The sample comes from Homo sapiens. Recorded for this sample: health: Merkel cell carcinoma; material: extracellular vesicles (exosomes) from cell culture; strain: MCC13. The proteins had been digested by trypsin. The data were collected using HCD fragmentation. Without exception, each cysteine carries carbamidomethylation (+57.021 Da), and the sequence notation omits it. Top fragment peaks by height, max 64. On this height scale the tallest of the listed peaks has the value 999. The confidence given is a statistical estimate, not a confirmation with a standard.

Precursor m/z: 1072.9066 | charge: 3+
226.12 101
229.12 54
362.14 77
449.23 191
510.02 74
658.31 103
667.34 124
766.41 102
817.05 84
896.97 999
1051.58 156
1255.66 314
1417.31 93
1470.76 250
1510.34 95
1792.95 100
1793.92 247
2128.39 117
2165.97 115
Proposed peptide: WGSVSNPLFLPLIPPQSQGFTAIVLTYDR 0.60
Peaks accounted for: 667.34: y5; 766.41: y6 +V; 1051.58: y9 +TAI; 1255.66: y11 +GF; 1470.76: y13 +SQ; 1792.95: y16 +PPQ; 896.97: y16^2; 226.12: PQ internal